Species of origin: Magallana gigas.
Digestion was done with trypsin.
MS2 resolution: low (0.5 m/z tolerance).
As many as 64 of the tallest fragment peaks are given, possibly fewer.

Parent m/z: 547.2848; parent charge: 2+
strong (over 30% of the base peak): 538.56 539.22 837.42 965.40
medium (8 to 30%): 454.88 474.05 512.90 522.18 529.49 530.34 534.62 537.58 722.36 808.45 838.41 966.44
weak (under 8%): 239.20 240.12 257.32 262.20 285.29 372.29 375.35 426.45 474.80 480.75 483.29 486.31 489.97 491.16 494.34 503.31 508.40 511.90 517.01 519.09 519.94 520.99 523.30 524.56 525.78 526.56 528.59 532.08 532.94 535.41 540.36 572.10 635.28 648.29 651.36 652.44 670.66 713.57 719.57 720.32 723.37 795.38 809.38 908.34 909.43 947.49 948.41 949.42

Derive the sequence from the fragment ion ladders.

For the precursor at m/z 547.2848 in charge state 2+, the neutral mass is 1092.555 Da.

We read the y series from the C-terminus, starting from water plus a proton (19.018):
y2 262.20: +243.18 = tentatively D + K/Q, or E + N, or G + W, or R + S, order unknown
y3 375.35: +113.15 = L/I
y4 522.18: +146.83 = F
y5 651.36: +129.18 = E
y6 722.36: +71.00 = A
y7 837.42: +115.06 = D
y8 965.40: +127.98 = K/Q
Last y ion to MH+: 128.16 = K/Q

What the steps support is (K/Q)(K/Q)DAEFL(243.18 Da); they leave the rest open. Mass does not tell L from I, so L stands for either.

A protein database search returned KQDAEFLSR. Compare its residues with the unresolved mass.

- SR: calculated 243.133, observed 243.18
Peptide mass: 1092.556 Da (calculated).

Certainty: 0.99
Annotated peaks: b2-H2O 239.20, b2-NH3 240.12, y2 262.20, b3 372.29, y3 375.35, y4 522.18, p-H2O^2 538.56, p-NH3^2 539.22, y5 651.36, y5 isotope 652.44, y6 722.36, y6 isotope 723.37, y7 837.42, y7 isotope 838.41, y8-H2O 947.49, y8-NH3 948.41, y8-NH3 isotope 949.42, y8 965.40, y8 isotope 966.44